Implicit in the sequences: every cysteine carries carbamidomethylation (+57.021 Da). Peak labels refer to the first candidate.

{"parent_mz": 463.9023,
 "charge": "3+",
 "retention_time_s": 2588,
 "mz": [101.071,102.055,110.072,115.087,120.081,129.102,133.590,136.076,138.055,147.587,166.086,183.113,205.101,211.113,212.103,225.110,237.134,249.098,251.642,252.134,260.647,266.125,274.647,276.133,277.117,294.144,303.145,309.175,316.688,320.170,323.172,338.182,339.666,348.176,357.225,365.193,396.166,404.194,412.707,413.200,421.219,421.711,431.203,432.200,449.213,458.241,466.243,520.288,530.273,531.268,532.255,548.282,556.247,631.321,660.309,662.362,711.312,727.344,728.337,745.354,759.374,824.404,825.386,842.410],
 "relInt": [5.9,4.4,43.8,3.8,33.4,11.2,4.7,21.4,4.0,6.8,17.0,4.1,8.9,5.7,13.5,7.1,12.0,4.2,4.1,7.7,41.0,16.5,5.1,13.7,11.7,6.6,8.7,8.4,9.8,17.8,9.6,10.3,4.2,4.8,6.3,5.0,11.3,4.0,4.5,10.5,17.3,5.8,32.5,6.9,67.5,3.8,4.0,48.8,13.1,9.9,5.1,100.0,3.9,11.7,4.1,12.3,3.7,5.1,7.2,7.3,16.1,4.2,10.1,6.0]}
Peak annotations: imm. Q (101.071) | imm. E (102.055) | imm. H (110.072) | imm. F (120.081) | imm. Y (136.076) | y1+ (166.086) | internal PN (212.103) | b3++ (225.110) | internal VH (237.134) | internal HQ (266.125) | b4++ (274.647) | y2-H2O+ (276.133) | y2-NH3+ (277.117) | y2+ (294.144) | b2-NH3+ (303.145) | b2+ (320.170) | b5++ (323.172) | internal TVH (338.182) | internal VHQ (365.193) | y7-H2O++ (412.707) | y7-NH3++ (413.200) | a3+ (421.219) | y7++ (421.711) | y3+ (431.203) | b3+ (449.213) | internal TVHQ (466.243) | a4+ (520.288) | y4+ (530.273) | b4+ (548.282) | y5+ (631.321) | y6-H2O+ (727.344) | y6-NH3+ (728.337) | y6+ (745.354) | b6+ (759.374) | y7-H2O+ (824.404) | y7-NH3+ (825.386) | y7+ (842.410)
Matches:
1. YREVPNTVHQF (99%)
PTMs: none
Elemental formula: C63H92N18O18
Calculated monoisotopic mass: 1388.6837 Da
Matched intensity: 76%
Backbone bonds with an ion: 9 of 10
Protein match: NADH dehydrogenase [ubiquinone] 1 alpha subcomplex subunit 6 (NDUFA6, P56556)
Protein positions: 40-50
Taxon: Homo sapiens

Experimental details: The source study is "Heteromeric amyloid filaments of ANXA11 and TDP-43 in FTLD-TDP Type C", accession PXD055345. The sample is from Homo sapiens. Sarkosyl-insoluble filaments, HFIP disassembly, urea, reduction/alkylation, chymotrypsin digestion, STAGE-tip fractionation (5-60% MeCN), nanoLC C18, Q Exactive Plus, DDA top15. The sample: material: prefrontal cortex, sarkosyl-insoluble filament extract; clinical group: FTLD-TDP type C; extract: sarkosyl-insoluble, chymotrypsin digest; fraction: 3. Protease for the digest: chymotrypsin. How were the spectra acquired? On Q Exactive Plus, using HCD.